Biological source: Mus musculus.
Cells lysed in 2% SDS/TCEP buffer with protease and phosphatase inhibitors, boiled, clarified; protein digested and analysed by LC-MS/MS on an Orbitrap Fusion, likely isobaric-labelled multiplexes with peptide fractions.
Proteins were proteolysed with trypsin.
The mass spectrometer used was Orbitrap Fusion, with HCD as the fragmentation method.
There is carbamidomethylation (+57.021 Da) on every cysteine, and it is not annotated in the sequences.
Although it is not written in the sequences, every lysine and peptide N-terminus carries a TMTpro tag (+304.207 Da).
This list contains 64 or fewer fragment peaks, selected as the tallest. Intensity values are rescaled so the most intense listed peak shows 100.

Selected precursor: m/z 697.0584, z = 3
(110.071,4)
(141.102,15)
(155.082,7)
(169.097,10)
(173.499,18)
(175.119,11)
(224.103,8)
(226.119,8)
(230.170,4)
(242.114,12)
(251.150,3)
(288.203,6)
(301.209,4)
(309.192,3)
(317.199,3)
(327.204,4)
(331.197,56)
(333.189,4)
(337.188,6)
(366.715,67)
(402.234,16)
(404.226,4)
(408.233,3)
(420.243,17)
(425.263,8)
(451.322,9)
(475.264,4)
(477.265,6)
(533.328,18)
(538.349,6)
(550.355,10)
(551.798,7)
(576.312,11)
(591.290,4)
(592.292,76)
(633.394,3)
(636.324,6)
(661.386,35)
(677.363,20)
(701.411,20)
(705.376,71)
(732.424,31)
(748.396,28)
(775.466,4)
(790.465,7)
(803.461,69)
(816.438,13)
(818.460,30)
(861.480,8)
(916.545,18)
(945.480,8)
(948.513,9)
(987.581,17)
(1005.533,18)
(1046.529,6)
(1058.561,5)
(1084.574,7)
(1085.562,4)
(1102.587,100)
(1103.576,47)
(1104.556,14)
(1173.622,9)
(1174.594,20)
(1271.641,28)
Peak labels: y1 +R (175.119), y3 +GT (333.189), y4 +A (404.226), y5 +A (475.264), y6 +T (576.312), y7 +T (677.363), y8 +A (748.396), y9 +L (861.480), y10 +S (948.513), y11 +G (1005.533), y12 +P (1102.587), y12++ (551.798), y13 +A (1173.622), b1 +D (420.243), b2 +L (533.328), b3 +Q (661.386), b4 +A (732.424), b5 +A (803.461), b6 +L (916.545), b7 +A (987.581), y12-H2O (1084.574), y12-NH3 (1085.562), a3 (633.394), a5 (775.466), internal AP-CO (141.102), internal PG (155.082), internal AP (169.097), internal PGS-H2O (224.103), internal APG (226.119), internal PGS (242.114), internal AALA (327.204)
Candidate sequences:
#1 DLQAALAPGSLATTAAGTR, probability 99%
Mods: only the fixed ones
Chemical formula: C83[13C]7H154N24[15N]2O30
Intensity explained: 47%
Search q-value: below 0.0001
Organism: Mus musculus
Another precursor seems to contribute: GDDLLPAGTEDYIHIR (3+, m/z 697.04): y2 (288.203), y3 (425.263), b2 (477.265), y4 (538.349), b3 (592.292), y5 (701.411), b4 (705.376), y6 (816.438), b5 (818.460), y7 (945.480), y8 (1046.529), y10 (1174.594), y11 (1271.641)